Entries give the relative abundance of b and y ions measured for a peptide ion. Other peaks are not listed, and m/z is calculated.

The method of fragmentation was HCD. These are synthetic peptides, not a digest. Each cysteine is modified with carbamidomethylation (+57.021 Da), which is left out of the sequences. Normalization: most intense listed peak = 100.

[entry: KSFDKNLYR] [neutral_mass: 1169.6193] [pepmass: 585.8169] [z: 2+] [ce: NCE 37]
mz,Intensity %,label
175.119,67,y1
338.182,14,y2
451.266,14,y3
478.253,6,y7²⁺
521.769,10,y8²⁺
565.309,27,y4
693.404,74,y5
808.431,41,y6
955.500,39,y7
1042.532,100,y8
$$$$

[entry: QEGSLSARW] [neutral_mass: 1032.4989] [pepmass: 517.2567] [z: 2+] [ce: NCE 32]
mz,Intensity %,label
205.097,5,y1
258.108,7,b2
315.130,2,b3
316.679,2,y5²⁺
360.195,1,y6²⁺
361.198,6,y2
402.162,1,b4
415.212,37,b8²⁺
432.235,20,y3
519.267,100,y4
632.352,38,y5
719.383,14,y6
776.405,72,y7
829.416,1,b8
905.448,12,y8
$$$$

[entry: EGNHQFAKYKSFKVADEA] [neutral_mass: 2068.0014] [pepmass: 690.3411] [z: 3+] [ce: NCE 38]
mz,Intensity %,label
187.071,81,b2
219.098,15,y2
334.124,14,y3
438.173,77,b4
497.764,9,y9²⁺
504.230,15,y5
566.232,100,b5
579.295,12,y10²⁺
602.299,30,b10²⁺
632.325,46,y6
643.343,13,y11²⁺
713.300,71,b6
779.393,37,y7
783.397,25,b13²⁺
784.337,78,b7
866.425,41,y8
868.449,17,b15²⁺
994.520,30,y9
$$$$

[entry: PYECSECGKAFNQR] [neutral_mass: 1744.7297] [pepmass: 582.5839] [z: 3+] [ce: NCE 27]
mz,Intensity %,label
261.123,17,b2
390.166,8,b3
417.220,2,y3
490.740,11,y8²⁺
555.261,2,y9²⁺
564.289,9,y4
591.731,3,b10²⁺
598.777,9,y10²⁺
635.326,20,y5
678.793,36,y11²⁺
743.314,100,y12²⁺
820.442,5,y7
824.846,84,y13²⁺
980.473,2,y8
$$$$

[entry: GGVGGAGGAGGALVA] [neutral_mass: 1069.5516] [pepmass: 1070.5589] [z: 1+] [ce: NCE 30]
mz,Intensity %,label
189.123,3,y2
214.119,4,b3
271.140,4,b4
302.207,4,y3
328.162,8,b5
399.199,30,b6
487.287,3,y6
513.242,22,b8
558.325,6,y7
584.279,61,b9
615.346,7,y8
641.300,32,b10
672.367,13,y9
698.322,37,b11
743.405,4,y10
769.359,95,b12
800.426,4,y11
857.448,10,y12
882.443,100,b13
981.511,52,b14
$$$$

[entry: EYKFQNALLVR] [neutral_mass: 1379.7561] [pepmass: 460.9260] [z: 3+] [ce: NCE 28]
mz,Intensity %,label
175.119,13,y1
194.139,4,y3²⁺
250.681,4,y4²⁺
274.187,25,y2
286.200,1,y5²⁺
293.113,1,b2
387.271,100,y3
405.693,1,b6²⁺
441.211,1,b7²⁺
500.355,66,y4
544.832,9,y9²⁺
571.393,14,y5
626.364,2,y10²⁺
685.436,6,y6
696.335,1,b5
810.378,1,b6
813.494,1,y7
881.415,1,b7
$$$$

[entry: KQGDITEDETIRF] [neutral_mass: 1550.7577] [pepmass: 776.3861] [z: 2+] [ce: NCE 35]
mz,Intensity %,label
166.086,29,y1
257.161,28,b2
314.182,7,b3
322.187,20,y2
429.209,30,b4
435.271,12,y3
536.319,27,y4
542.293,7,b5
665.362,78,y5
693.847,11,b12²⁺
780.389,42,y6
909.431,32,y7
1010.479,94,y8
1123.563,65,y9
1238.590,15,y10
1295.611,100,y11
1423.670,29,y12
$$$$

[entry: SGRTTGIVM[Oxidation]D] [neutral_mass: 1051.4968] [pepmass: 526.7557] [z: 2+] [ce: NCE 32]
mz,Intensity %,label
134.045,3,y1
145.061,1,b2
280.643,1,b6²⁺
281.080,81,y2
301.162,3,b3
337.185,5,b7²⁺
380.149,18,y3
386.719,9,b8²⁺
402.210,2,b4
460.237,3,b9²⁺
493.233,1,y4
503.257,3,b5
550.254,1,y5
560.279,13,b6
651.302,1,y6
673.363,88,b7
772.431,100,b8
919.467,1,b9
$$$$

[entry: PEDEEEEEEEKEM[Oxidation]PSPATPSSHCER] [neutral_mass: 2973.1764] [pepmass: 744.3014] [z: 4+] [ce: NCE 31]
mz,Intensity %,label
175.119,5,y1
227.103,24,b2
301.129,5,y4²⁺
342.130,17,b3
344.645,5,y5²⁺
388.161,2,y6²⁺
436.688,95,y7²⁺
464.192,8,y3
471.172,13,b4
487.211,19,y8²⁺
571.256,34,y10²⁺
577.259,2,y15³⁺
600.215,16,b5
601.251,9,y4
614.772,4,y11²⁺
620.273,3,y16³⁺
663.288,20,y17³⁺
663.299,20,y12²⁺
688.283,13,y5
706.302,3,y18³⁺
729.257,16,b6
736.816,4,y13²⁺
749.316,3,y19³⁺
751.786,10,b12²⁺
775.315,18,y6
792.330,4,y20³⁺
801.338,3,y14²⁺
825.304,26,b13²⁺
858.300,11,b7
865.385,2,y15²⁺
872.368,100,y7
878.359,3,y22³⁺
916.701,5,y23³⁺
917.346,23,b15²⁺
959.715,3,y24³⁺
973.416,14,y8
987.343,10,b8
994.428,2,y17²⁺
1001.391,7,b17²⁺
1044.453,8,y9
1051.915,4,b18²⁺
1116.385,4,b9
1123.470,4,y19²⁺
1141.505,28,y10
1245.428,6,b10
1325.590,3,y12
1373.523,3,b11
1649.601,2,b13
$$$$

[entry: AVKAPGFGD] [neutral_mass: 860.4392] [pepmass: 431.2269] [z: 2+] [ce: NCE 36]
mz,Intensity %,label
134.045,91,y1
171.113,15,b2
191.066,57,y2
299.208,4,b3
338.135,15,y3
370.245,18,b4
395.156,5,y4
492.209,100,y5
524.319,14,b6
563.246,13,y6
671.388,2,b7
691.341,20,y7
790.409,2,y8
$$$$

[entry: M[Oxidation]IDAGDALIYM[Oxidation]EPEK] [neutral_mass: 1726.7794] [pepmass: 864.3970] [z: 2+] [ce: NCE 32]
mz,Intensity %,label
147.113,9,y1
261.127,67,b2
276.155,6,y2
373.208,90,y3
376.154,100,b3
447.191,20,b4
502.251,23,y4
504.212,7,b5
619.239,12,b6
649.286,37,y5
690.276,18,b7
803.360,12,b8
812.349,98,y6
916.444,5,b9
925.434,59,y7
1038.518,36,y8
1109.555,32,y9
1224.582,16,y10
1281.603,45,y11
1352.640,22,y12
1467.667,44,y13
1580.751,3,y14
$$$$

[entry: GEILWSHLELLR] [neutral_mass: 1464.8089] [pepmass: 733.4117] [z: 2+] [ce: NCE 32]
mz,Intensity %,label
175.119,14,y1
187.071,25,b2
288.203,5,y2
300.155,87,b3
390.740,15,y6²⁺
401.287,11,y3
413.239,17,b4
434.256,11,y7²⁺
527.296,26,y8²⁺
530.330,16,y4
583.838,25,y9²⁺
599.319,7,b5
640.380,12,y10²⁺
643.414,23,y5
686.351,3,b6
704.901,1,y11²⁺
780.473,37,y6
823.410,3,b7
867.505,100,y7
936.494,3,b8
1053.584,83,y8
1065.536,3,b9
1166.668,29,y9
1178.620,2,b10
1279.752,4,y10
1291.704,1,b11
$$$$

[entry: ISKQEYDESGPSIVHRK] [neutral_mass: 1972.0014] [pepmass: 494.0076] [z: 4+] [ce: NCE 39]
mz,Intensity %,label
147.113,16,y1
152.111,1,y2²⁺
201.123,10,b2
218.147,5,y5³⁺
220.640,10,y3²⁺
270.174,11,y4²⁺
279.508,3,y7³⁺
303.214,30,y2
326.716,7,y5²⁺
329.218,2,b3
370.232,11,y6²⁺
418.759,50,y7²⁺
432.709,2,b7²⁺
440.273,76,y3
447.269,38,y8²⁺
457.277,7,b4
490.785,28,y9²⁺
539.341,100,y4
555.307,10,y10²⁺
586.320,8,b5
612.820,10,y11²⁺
620.646,2,y16³⁺
652.425,30,y5
694.352,4,y12²⁺
739.457,43,y6
758.873,4,y13²⁺
822.902,2,y14²⁺
836.510,25,y7
864.410,1,b7
893.532,19,y8
980.564,15,y9
1109.606,4,y10
1224.633,5,y11
1321.591,1,b12
1387.696,2,y12
$$$$

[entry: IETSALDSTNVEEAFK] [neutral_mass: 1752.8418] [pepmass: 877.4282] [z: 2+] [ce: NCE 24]
mz,Intensity %,label
147.113,21,y1
243.134,65,b2
294.181,9,y2
344.182,23,b3
365.218,21,y3
431.214,11,b4
469.235,59,y8²⁺
494.261,20,y4
502.251,35,b5
615.335,22,b6
623.304,13,y5
722.372,10,y6
730.362,12,b7
756.365,37,y14²⁺
836.415,15,y7
937.463,30,y8
1024.495,43,y9
1139.521,100,y10
1252.606,78,y11
1323.643,22,y12
1410.675,18,y13
1511.722,19,y14
$$$$